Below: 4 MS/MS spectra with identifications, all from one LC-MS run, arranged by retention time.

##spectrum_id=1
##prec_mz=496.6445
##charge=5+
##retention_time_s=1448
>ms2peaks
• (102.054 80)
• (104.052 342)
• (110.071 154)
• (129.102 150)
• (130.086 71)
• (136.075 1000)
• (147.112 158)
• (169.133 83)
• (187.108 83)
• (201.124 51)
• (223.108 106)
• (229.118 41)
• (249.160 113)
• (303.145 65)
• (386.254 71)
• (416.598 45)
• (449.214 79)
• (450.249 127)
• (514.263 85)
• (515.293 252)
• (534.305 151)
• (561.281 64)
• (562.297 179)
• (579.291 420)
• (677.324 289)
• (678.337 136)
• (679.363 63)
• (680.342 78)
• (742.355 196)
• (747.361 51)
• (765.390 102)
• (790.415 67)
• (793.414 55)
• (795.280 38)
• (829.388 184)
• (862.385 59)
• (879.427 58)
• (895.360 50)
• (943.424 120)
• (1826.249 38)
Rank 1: IYREIDVDRSGTMNSYEM[+15.9949]RK - 0.90
Elemental formula: C103H167N31O36S2; Monoisotopic mass: 2478.1631 Da; Error: +9.3 ppm; Intensity explained: 75%
Annotation: imm(Y) = 136.075, y4 = 579.291, imm(M) = 104.052, y4-CH4SO = 515.293, y5 = 742.355, y6 = 829.388, b4 = 562.297, y1 = 147.112, a4 = 534.305, y1-H2O = 129.102, y3 = 450.249, y7 = 943.424, a2 = 249.160, y6-CH4SO = 765.390, int. REID = 514.263, imm(E) = 102.054, int. YRE = 449.214, y1-NH3 = 130.086, y3-CH4SO = 386.254, b6 = 790.415, y4-H2O = 561.281, y7-CH4SO = 879.427, int. ID-CO = 201.124, int. ID = 229.118

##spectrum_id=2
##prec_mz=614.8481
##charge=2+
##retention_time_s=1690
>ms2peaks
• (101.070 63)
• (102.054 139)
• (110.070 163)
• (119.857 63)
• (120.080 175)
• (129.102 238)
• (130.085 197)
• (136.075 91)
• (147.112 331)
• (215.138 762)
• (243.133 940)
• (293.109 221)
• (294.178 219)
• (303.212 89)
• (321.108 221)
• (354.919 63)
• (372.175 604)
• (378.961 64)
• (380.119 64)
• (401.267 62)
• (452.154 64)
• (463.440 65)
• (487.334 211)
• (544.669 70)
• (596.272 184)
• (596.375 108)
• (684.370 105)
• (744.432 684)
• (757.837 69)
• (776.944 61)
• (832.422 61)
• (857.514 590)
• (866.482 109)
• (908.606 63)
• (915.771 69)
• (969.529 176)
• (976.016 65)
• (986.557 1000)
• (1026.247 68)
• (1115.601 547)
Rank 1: IEELQEALRK - 0.99
Elemental formula: C53H93N15O18; Monoisotopic mass: 1227.6823 Da; Error: -0.5 ppm; Intensity explained: 72%
Annotation: y8 = 986.557, b2 = 243.133, a2 = 215.138, y6 = 744.432, b3 = 372.175, y7 = 857.514, y9 = 1115.601, y1 = 147.112, y1-H2O = 129.102, y4 = 487.334, y1-NH3 = 130.085, y8-NH3 = 969.529, imm(E) = 102.054, y2 = 303.212, imm(Q) = 101.070

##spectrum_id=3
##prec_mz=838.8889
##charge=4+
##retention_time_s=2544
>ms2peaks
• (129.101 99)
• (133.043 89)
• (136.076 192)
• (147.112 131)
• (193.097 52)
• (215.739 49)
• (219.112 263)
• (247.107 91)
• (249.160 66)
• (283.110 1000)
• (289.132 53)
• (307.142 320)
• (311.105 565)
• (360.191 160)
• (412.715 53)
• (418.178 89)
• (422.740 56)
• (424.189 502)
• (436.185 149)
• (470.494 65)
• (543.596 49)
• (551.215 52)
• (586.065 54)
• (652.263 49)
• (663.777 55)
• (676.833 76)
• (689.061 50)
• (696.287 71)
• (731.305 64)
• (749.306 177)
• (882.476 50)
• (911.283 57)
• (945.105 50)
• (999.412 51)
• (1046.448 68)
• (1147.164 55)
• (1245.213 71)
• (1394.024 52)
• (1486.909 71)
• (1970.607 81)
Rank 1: M[+15.9949]YLGYEYVTAIRNLREGTC[+57.0215]PEAPTDEC[+57.0215]K - 0.90
Elemental formula: C143H222N38O49S3; Monoisotopic mass: 3351.5210 Da; Error: +1.6 ppm; Intensity explained: 72%
Annotation: a2 = 283.110, b2 = 311.105, b3 = 424.189, y2 = 307.142, imm(Y) = 136.076, y6 = 749.306, b3-CH4SO = 360.191, y3 = 436.185, y1 = 147.112, y1-H2O = 129.101, b2-CH4SO = 247.107, y3-H2O = 418.178, imm(C(cam)) = 133.043, y9 = 1046.448, y6-H2O = 731.305, y2-H2O = 289.132, y4 = 551.215, y5 = 652.263

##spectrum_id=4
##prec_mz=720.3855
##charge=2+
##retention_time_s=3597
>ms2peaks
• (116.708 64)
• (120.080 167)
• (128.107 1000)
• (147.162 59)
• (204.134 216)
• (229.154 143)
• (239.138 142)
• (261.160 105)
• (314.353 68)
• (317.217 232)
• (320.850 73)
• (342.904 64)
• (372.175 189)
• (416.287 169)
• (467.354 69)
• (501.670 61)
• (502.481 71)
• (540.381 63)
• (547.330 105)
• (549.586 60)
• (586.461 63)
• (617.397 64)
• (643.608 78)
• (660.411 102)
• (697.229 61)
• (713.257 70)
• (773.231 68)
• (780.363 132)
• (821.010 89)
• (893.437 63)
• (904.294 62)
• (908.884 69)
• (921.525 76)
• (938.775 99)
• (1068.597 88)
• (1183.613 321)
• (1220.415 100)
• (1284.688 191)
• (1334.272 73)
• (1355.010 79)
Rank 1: [+42.0106]-LTDFNFLMVLGK - 0.99
Elemental formula: C68H106N14O18S; Monoisotopic mass: 1438.7530 Da; Error: +2.4 ppm; Intensity explained: 68%
Annotation: a1 = 128.107, y10 = 1183.613, y3 = 317.217, y2 = 204.134, y11 = 1284.688, b3 = 372.175, y4 = 416.287, imm(F) = 120.080, a2 = 229.154, b2-H2O = 239.138, b6 = 780.363, int. FL = 261.160, y5 = 547.330, y6 = 660.411, y9 = 1068.597, y8 = 921.525, b7 = 893.437

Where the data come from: This one is from Homo sapiens. Proteolysis: trypsin. Fragmentation by HCD.